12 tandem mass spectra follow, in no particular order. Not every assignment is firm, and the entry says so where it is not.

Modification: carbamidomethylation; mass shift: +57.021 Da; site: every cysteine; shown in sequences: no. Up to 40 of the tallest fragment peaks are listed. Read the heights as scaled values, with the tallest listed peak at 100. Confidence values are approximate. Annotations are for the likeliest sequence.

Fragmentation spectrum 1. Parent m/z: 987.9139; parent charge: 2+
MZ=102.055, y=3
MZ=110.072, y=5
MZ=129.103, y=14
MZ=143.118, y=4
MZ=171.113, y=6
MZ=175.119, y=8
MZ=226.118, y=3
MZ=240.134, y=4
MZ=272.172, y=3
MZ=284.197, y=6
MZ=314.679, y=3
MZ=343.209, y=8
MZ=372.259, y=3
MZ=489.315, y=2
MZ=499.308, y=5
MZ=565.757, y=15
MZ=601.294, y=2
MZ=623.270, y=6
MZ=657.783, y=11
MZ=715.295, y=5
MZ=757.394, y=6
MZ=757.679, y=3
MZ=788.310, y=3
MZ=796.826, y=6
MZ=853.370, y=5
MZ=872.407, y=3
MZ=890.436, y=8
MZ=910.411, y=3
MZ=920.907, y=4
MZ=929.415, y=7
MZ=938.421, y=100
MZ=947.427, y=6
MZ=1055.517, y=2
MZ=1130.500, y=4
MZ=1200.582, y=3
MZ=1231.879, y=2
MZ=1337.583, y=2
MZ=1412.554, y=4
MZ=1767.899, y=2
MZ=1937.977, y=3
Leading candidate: none found

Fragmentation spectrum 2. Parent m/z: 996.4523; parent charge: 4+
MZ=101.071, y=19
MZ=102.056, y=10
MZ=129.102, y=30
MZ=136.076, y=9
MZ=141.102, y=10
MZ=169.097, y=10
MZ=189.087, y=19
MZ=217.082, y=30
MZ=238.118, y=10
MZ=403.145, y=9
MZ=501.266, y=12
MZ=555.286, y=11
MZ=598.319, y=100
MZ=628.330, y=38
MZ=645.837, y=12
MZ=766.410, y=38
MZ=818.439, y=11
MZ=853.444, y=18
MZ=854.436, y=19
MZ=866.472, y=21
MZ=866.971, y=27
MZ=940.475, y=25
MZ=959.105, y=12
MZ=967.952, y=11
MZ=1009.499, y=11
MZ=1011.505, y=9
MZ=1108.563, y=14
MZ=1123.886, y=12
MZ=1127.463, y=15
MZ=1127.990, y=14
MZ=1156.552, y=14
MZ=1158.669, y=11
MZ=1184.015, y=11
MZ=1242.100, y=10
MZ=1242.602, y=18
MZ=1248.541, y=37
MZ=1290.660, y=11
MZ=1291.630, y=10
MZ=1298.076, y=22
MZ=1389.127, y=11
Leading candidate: no reliable match

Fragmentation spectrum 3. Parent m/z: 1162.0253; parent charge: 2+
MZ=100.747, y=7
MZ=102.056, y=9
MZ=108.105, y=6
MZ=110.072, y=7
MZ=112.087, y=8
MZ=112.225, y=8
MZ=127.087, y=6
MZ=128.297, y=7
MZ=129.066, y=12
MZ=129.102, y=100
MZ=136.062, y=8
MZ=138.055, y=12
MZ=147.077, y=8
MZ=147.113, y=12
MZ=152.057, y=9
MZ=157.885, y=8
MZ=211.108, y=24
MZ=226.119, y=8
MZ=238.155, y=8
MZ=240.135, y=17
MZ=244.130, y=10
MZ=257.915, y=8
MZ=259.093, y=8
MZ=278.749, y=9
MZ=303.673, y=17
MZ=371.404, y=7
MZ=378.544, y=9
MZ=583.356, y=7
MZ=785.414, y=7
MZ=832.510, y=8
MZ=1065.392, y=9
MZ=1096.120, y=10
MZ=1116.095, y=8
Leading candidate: no confident match

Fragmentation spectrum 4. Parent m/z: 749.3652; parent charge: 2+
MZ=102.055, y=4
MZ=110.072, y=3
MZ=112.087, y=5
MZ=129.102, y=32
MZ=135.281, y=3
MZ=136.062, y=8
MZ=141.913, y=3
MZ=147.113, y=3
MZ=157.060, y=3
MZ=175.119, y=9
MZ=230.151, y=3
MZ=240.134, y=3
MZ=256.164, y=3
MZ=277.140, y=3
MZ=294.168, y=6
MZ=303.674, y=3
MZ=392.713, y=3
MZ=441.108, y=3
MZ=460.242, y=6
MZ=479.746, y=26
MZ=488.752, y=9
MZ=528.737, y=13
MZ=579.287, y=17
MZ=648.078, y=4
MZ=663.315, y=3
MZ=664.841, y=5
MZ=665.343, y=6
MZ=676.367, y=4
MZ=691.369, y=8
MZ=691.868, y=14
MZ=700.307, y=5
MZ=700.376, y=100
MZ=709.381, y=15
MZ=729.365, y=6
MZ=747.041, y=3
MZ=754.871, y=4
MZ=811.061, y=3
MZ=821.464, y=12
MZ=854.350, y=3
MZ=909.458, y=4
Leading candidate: unassigned

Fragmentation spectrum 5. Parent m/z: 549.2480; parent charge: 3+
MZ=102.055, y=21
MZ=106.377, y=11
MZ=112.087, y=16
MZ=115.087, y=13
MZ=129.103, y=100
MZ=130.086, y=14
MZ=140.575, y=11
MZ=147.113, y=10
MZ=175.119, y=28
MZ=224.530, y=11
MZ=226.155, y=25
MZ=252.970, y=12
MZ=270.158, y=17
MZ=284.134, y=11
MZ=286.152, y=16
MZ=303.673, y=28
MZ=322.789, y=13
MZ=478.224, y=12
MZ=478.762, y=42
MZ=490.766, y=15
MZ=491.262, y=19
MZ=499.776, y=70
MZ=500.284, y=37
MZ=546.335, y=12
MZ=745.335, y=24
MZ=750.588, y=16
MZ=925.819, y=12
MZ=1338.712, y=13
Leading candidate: no reliable match

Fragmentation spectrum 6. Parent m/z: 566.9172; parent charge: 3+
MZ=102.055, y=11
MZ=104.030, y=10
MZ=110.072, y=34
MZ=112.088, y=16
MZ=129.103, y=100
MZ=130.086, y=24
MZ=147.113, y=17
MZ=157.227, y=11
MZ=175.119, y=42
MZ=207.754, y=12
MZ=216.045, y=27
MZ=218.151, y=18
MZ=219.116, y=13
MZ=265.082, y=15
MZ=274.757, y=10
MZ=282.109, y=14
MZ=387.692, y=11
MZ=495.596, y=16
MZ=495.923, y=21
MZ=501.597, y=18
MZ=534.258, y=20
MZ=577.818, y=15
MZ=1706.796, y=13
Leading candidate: no confident match

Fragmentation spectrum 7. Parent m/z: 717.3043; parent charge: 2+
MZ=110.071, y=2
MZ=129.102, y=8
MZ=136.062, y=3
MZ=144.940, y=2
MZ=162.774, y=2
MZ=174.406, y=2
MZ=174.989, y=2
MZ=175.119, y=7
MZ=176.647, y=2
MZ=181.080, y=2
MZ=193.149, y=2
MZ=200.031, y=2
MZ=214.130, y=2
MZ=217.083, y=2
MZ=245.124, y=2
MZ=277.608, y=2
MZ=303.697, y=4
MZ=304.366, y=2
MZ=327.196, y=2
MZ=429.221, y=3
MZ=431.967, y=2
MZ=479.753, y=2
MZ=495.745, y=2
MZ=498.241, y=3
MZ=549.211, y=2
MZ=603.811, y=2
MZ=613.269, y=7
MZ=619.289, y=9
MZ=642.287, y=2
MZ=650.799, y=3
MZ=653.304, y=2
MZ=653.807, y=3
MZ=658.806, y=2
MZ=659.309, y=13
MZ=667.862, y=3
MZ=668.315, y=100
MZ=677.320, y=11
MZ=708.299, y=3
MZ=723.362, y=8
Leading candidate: no peptide assigned

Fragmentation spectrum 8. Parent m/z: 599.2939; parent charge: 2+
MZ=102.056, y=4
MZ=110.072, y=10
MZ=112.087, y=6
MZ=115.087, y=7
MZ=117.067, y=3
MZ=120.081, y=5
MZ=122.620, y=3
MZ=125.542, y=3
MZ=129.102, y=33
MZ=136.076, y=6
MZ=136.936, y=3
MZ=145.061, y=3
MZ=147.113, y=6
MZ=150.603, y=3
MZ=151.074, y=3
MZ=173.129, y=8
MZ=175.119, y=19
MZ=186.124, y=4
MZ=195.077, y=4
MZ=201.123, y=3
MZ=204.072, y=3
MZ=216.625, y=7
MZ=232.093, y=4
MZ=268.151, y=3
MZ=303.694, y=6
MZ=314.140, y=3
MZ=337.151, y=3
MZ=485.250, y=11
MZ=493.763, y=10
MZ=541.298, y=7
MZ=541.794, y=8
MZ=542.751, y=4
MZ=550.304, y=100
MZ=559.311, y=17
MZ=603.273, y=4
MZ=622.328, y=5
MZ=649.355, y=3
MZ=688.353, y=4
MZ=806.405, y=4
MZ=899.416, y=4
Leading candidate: not identified

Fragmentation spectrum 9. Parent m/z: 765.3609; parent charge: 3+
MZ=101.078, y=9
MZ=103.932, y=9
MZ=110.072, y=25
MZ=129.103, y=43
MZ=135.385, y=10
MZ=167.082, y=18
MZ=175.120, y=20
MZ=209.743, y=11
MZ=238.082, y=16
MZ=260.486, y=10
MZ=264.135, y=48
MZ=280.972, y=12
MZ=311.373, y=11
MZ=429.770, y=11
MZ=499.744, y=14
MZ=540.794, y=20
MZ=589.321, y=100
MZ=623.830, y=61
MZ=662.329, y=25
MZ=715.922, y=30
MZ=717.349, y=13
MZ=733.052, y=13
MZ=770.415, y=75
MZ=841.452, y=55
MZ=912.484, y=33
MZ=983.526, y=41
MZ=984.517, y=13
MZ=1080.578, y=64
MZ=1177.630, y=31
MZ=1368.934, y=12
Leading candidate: unassigned

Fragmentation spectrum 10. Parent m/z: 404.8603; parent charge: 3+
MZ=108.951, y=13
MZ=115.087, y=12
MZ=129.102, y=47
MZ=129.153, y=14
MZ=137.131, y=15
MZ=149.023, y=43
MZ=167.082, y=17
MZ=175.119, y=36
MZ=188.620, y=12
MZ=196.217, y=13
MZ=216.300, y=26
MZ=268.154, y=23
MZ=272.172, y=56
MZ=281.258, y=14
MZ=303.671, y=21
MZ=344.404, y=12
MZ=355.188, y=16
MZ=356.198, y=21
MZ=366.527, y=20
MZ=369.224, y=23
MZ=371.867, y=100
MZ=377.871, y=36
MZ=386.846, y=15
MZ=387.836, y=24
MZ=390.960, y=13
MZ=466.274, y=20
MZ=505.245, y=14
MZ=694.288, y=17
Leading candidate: no reliable match

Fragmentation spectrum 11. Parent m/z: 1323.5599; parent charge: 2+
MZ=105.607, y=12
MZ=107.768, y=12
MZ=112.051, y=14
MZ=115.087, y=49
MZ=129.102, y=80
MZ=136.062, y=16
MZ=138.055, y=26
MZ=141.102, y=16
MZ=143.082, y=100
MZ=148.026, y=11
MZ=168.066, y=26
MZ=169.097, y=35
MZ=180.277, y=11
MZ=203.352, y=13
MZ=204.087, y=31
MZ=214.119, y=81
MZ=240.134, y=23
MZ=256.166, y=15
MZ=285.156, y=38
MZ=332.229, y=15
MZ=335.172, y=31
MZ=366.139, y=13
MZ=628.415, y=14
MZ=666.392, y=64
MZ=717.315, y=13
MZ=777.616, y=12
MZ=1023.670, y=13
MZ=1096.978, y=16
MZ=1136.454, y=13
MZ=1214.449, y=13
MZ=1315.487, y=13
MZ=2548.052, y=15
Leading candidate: no confident match

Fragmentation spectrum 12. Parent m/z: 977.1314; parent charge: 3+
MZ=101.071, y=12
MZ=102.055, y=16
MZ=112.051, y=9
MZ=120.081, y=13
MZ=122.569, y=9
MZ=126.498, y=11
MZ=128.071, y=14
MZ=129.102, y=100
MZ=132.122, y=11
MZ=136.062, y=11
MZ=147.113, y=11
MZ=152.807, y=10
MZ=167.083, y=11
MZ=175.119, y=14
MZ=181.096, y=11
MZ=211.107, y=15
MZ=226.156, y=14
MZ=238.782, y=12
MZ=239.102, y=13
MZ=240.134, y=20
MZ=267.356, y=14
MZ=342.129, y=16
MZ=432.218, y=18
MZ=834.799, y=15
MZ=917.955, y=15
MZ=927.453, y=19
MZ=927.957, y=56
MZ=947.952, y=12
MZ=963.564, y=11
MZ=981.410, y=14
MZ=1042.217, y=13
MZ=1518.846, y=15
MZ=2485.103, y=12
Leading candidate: unassigned

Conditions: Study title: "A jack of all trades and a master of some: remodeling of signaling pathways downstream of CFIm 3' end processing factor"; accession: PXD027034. The analysed material came from Homo sapiens. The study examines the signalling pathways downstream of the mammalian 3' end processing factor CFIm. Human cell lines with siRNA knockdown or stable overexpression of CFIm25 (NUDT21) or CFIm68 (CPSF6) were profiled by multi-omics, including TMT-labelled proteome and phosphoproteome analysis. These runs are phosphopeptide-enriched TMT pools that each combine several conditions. Source instrument: Q Exactive HF.